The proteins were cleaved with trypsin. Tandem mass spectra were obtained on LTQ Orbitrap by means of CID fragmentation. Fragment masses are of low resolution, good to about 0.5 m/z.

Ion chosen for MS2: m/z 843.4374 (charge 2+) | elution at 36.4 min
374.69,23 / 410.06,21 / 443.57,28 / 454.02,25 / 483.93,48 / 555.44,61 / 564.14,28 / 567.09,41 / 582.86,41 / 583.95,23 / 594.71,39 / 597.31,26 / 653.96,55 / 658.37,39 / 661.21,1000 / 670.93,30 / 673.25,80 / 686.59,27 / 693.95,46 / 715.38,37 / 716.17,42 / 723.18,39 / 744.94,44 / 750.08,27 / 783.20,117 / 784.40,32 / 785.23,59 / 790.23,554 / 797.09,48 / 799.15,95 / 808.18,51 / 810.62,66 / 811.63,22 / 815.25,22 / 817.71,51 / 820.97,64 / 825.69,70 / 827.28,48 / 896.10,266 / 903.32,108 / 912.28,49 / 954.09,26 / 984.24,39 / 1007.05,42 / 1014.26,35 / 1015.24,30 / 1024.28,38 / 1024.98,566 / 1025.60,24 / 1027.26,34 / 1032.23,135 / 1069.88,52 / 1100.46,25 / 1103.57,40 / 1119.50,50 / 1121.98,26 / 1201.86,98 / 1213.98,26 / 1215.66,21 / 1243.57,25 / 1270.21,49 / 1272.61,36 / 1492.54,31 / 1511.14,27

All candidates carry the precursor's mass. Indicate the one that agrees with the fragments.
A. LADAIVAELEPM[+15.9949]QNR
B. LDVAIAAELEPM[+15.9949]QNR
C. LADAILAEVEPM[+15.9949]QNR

Candidate A: LADAIVAELEPM[+15.9949]QNR.

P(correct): 0.99
Labelled peaks: [(564.14, "y4"), (661.21, "y5"), (790.23, "y6"), (903.32, "y7"), (1032.23, "y8"), (483.93, "b5"), (783.20, "b8"), (896.10, "b9"), (1014.26, "y8-18"), (784.40, "b8 isotope")]